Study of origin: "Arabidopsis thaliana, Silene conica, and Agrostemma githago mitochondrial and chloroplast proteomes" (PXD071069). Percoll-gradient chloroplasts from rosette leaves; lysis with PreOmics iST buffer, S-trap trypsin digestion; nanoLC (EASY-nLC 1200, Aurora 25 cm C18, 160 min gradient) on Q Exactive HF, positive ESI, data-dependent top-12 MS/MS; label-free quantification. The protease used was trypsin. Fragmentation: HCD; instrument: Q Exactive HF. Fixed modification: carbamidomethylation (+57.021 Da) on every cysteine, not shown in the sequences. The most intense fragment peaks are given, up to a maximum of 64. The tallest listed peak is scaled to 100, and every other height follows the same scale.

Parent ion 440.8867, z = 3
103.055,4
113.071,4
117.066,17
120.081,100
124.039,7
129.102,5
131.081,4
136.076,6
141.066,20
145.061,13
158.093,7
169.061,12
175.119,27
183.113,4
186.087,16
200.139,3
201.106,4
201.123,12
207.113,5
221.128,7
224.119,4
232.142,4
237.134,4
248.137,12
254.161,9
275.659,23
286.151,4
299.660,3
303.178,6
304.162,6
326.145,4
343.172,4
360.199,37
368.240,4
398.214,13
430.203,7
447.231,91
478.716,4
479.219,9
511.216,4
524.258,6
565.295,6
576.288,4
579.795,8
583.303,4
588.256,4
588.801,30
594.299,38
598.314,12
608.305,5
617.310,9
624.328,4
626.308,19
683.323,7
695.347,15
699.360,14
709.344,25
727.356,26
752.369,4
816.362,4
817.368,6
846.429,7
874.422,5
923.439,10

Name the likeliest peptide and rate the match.
SGPRPMTFSGQR (0.99)

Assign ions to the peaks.
m/z 117.066: a2
m/z 120.081: imm F
m/z 145.061: b2
m/z 158.093: y1-NH3
m/z 175.119: y1
m/z 186.087: int GQ
m/z 224.119: y4++
m/z 248.137: b5++
m/z 254.161: int PR
m/z 286.151: y2-NH3
m/z 303.178: y2
m/z 343.172: y3-NH3
m/z 360.199: y3
m/z 398.214: b4
m/z 430.203: y4-NH3
m/z 447.231: y4
m/z 576.288: y5-H2O
m/z 579.795: y10-H2O++
m/z 583.303: int PRPMT
m/z 588.801: y10++
m/z 594.299: y5
m/z 598.314: a6
m/z 617.310: y11++
m/z 626.308: b6
m/z 695.347: y6
m/z 699.360: a7
m/z 709.344: b7-H2O
m/z 727.356: b7
m/z 846.429: a8
m/z 874.422: b8
m/z 923.439: y8

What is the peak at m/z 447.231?
The peak at m/z 447.231 is assigned to y4, which represents the last 4 residues (SGQR), charge 1+.

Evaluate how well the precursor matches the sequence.
m/z (calc) = 440.8874; error = -1.7 ppm.